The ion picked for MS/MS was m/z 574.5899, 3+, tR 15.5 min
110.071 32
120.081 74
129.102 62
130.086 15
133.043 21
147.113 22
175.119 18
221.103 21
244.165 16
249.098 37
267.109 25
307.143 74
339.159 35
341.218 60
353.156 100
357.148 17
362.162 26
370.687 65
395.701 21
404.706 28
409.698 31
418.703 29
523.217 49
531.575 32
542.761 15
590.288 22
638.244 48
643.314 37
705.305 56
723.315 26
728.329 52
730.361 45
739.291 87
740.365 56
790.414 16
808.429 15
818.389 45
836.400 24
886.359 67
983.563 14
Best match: EHGRNELFTDSEC(cam)K
Certainty: 99%
PTMs: carbamidomethylation on C13 | Molecular formula: C70H108N22O27S | Share of listed intensity explained: 68% | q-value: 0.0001 | Observed mass: 1720.748 Da
What each peak is:
110.071 32 imm. H
120.081 74 imm. F
129.102 62 y1-H2O
130.086 15 y1-NH3
133.043 21 imm. C(cam)
147.113 22 y1
175.119 18 n/a
221.103 21 n/a
244.165 16 n/a
249.098 37 b2-H2O
267.109 25 b2
307.143 74 y2
339.159 35 n/a
341.218 60 n/a
353.156 100 b6-H2O++
357.148 17 n/a
362.162 26 b6++
370.687 65 n/a
395.701 21 n/a
404.706 28 n/a
409.698 31 b7-H2O++
418.703 29 b7++
523.217 49 y4
531.575 32 y13+++
542.761 15 b9++
590.288 22 n/a
638.244 48 y5
643.314 37 n/a
705.305 56 b6-H2O
723.315 26 b6
728.329 52 y12++
730.361 45 n/a
739.291 87 y6
740.365 56 n/a
790.414 16 n/a
808.429 15 n/a
818.389 45 b7-H2O
836.400 24 b7
886.359 67 y7
983.563 14 n/a

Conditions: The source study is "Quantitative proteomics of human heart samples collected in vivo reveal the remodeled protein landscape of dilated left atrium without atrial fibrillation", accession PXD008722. The sample originates from Homo sapiens. Proteins were subjected to digestion with trypsin. Peptides were fragmented with HCD and the spectra were recorded on Q Exactive.